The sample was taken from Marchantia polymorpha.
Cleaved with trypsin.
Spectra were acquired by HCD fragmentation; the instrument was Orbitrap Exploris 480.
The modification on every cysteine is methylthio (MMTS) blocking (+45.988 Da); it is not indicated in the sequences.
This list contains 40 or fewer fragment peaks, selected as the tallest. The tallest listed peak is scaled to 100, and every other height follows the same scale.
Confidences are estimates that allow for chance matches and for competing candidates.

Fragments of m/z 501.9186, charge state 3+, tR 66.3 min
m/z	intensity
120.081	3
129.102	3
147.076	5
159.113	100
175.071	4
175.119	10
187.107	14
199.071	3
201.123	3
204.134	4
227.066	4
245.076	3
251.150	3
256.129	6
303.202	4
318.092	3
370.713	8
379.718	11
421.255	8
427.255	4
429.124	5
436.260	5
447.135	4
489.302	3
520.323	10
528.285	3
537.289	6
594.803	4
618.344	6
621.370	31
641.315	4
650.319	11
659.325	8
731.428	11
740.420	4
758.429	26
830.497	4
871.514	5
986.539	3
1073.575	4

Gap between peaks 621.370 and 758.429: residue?
Measured gap 137.059 versus residue mass 137.059: a match to histidine (H).

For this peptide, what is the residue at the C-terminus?
It is arginine (R).

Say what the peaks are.
120.081 is imm(F), 159.113 is a(2), 175.119 is y(1), 187.107 is b(2), 201.123 is int TV, 227.066 is int ED-H2O, 245.076 is int ED, 251.150 is int LH, 318.092 is int DSD, 370.713 is y(6)-H2O^2+, 379.718 is y(6)^2+, 421.255 is y(3), 427.255 is y(7)-H2O^2+, 436.260 is y(7)^2+, 447.135 is int EDSD, 520.323 is y(4), 528.285 is y(9)-H2O^2+, 537.289 is y(9)^2+, 594.803 is y(10)^2+, 621.370 is y(5), 650.319 is y(11)-H2O^2+, 659.325 is y(11)^2+, 740.420 is y(6)-H2O, 758.429 is y(6), 871.514 is y(7), 986.539 is y(8), 1073.575 is y(9)

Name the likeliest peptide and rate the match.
{"SVEDSDLHTVFVR": "very high, 99%"}

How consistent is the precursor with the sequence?
Calculated m/z: 501.9195; error: -1.7 ppm.